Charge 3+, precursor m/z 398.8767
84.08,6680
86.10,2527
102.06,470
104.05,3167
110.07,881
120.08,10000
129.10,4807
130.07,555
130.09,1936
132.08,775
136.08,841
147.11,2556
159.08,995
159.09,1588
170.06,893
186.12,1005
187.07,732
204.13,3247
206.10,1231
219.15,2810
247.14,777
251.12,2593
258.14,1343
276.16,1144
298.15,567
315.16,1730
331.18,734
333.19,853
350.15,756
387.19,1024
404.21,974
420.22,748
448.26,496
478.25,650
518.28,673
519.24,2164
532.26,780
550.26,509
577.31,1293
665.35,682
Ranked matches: {"KWYVVDAEGK": 0.99}
Modifications: none
Elemental formula: C56H83N13O16
Error: +0.2 ppm
Matched intensity: 50%
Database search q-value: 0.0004
Precursor neutral mass: 1193.608 Da
Peak annotations: immonium K-NH3 = 84.08; immonium E = 102.06; y1-H2O = 129.10; y1-NH3 = 130.09; immonium Y = 136.08; y1 = 147.11; immonium W = 159.09; y2-H2O = 186.12; y2 = 204.13; y5-H2O^2+ = 251.12; b2-NH3 = 298.15; y3-H2O = 315.16; y4-NH3 = 387.19; y4 = 404.21; b3 = 478.25; y5 = 519.24; b4 = 577.31

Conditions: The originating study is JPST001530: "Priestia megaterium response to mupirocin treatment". Organism of origin: Priestia megaterium NBRC 15308 = ATCC 14581. The sample: strain: NBRC 15308 (ATCC 14581). The protease used was trypsin. Mass spectrometer used: Q Exactive.